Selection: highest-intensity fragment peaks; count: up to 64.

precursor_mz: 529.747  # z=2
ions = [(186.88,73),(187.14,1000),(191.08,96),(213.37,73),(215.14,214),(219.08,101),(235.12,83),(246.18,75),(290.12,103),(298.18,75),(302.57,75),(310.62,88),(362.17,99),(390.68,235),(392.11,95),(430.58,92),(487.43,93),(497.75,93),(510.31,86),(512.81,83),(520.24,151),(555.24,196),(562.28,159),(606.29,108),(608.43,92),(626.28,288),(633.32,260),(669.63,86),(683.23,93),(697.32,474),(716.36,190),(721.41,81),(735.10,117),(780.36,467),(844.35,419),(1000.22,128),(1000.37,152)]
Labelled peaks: 187.14: a(2) | 191.08: int M[Oxidation]A-CO | 215.14: b(2) | 219.08: int M[Oxidation]A | 290.12: int M[Oxidation]AA | 298.18: b(3)-CH4SO | 362.17: b(3) | 497.75: prec-CH4SO 2+ | 555.24: y(5) | 562.28: y(6)-CH4SO | 626.28: y(6) | 633.32: y(7)-CH4SO | 697.32: y(7) | 780.36: y(8)-CH4SO | 844.35: y(8)
Top hit: TLM[Oxidation]AASSM[Oxidation]SK (confidence 0.90)
Calculated monoisotopic mass: 1057.4784 Da
Matched intensity: 63%
Bonds covered: 4 of 9
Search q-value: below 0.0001
Source protein: Large ribosomal subunit protein uL18 (rplR, Q8KAI7)
Precursor neutral mass: 1057.479 Da

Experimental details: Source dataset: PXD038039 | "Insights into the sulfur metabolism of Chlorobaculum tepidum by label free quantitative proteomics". Organism of origin: Chlorobaculum tepidum TLS. The sample: material: whole cell lysate; time: 20 hours post incubation. Peptides were produced with trypsin as the protease. The peptide ions were fragmented by HCD.